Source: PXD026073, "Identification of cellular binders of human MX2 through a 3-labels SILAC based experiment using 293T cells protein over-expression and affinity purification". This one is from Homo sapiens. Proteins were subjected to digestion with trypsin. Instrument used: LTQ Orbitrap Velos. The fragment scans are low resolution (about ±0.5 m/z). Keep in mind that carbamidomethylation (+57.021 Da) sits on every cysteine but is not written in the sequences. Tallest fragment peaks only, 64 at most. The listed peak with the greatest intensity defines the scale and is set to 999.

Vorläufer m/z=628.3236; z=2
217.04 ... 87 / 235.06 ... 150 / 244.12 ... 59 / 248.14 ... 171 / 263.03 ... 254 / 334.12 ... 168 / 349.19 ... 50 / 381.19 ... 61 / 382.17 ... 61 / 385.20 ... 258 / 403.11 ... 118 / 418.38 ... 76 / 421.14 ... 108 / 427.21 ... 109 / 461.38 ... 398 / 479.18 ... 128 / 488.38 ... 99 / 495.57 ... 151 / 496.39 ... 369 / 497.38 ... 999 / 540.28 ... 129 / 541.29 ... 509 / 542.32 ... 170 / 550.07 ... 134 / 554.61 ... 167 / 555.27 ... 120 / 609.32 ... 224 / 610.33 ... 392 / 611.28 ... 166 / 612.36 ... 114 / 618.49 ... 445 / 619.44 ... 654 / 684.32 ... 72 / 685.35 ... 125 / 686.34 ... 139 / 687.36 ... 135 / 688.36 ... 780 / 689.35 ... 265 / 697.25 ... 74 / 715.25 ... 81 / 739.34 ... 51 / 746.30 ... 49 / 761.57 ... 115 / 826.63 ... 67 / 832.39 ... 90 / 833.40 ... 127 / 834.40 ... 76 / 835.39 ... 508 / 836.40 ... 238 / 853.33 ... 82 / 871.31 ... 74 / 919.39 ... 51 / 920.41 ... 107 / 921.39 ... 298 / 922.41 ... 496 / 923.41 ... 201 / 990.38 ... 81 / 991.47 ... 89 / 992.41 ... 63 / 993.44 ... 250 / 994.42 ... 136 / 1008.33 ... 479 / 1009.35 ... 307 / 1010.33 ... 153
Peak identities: 248.14 (y2), 385.20 (y3), 541.29 (y5), 688.36 (y6), 835.39 (y7), 418.38 (y7^2), 922.41 (y8), 993.44 (y9), 497.38 (y9^2), 263.03 (b2), 334.12 (b3), 421.14 (b4), 715.25 (b6), 871.31 (b8), 1008.33 (b9), 403.11 (b4-H2O), 697.25 (b6-H2O), 853.33 (b8-H2O), 990.38 (b9-H2O), 235.06 (a2), 619.44 (p-H2O^2), 542.32 (y5 M+1), 689.35 (y6 M+1), 836.40 (y7 M+1), 923.41 (y8 M+1), 994.42 (y9 M+1), 1009.35 (b9 M+1)
Candidate: FDASFFGVHPK(+4)
Estimated probability: 99%
Chemical formula: C61H78[2H]4N14O15; Monoisotopic mass: 1254.6335 Da; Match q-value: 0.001; Protein match: Fatty acid synthase (FASN, P49327); Protein positions: 60-70; Taxon: Homo sapiens; Measured neutral mass: 1254.633 Da; Order not shown by the fragments: F1-D2, G7-V8, P10-K11